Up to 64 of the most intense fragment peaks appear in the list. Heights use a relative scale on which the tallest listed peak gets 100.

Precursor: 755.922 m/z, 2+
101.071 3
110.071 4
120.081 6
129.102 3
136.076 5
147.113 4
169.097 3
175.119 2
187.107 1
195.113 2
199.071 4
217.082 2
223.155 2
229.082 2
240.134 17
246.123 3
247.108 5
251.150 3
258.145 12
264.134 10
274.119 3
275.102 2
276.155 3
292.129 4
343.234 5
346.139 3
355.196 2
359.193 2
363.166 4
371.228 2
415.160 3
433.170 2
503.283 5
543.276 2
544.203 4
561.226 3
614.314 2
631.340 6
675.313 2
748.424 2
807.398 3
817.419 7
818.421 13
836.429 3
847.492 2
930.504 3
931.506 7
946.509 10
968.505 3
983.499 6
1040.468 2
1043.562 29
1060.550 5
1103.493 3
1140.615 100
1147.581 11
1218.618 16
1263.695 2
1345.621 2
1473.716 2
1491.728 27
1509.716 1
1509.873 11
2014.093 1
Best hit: VSALPPPLQAGAFSR
Confidence in the match: 90%
Mods: none | Elemental formula: C69H111N19O19 | Calculated monoisotopic mass: 1509.8304 Da | Matched intensity: 46% | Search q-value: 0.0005 | Observed mass: 1509.829 Da
Fragment matches:
Imm-Q: 101.071
Imm-F: 120.081
b_2-H2O: 169.097
y_1: 175.119
b_2: 187.107
internal PP: 195.113
b_3-H2O: 240.134
b_3: 258.145
a_4: 343.234
internal GAFS: 363.166
b_4: 371.228
y_9: 946.509
y_10: 1043.562
y_11: 1140.615

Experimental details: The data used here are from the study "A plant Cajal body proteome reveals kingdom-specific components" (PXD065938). The material is from Nicotiana benthamiana. The study isolates plant Cajal bodies from Nicotiana benthamiana leaves by fluorescence-activated nuclei and particle sorting of coilin-GFP-labelled particles and profiles them by label-free proteomics against nuclear input and negative-control samples. TurboID proximity labelling with Cajal body proteins as baits, against free TurboID, complements the isolated proteome. The deposited runs are search-engine peak list partitions, each pooling spectra from all samples of one experiment. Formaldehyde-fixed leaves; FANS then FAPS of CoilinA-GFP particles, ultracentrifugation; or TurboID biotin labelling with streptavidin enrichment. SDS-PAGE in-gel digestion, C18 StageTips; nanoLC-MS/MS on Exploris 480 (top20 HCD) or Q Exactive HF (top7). Sample details: material: leaf nuclear fractions and isolated Cajal bodies; extract: fluorescence-activated sorted nuclei and particles, crosslink reversed; method: label-free, Orbitrap Exploris 480, top20 HCD; pooled peak list. Protease used: trypsin. Multiply charged fragments may be listed at their singly charged m/z, since the data were charge-deconvoluted.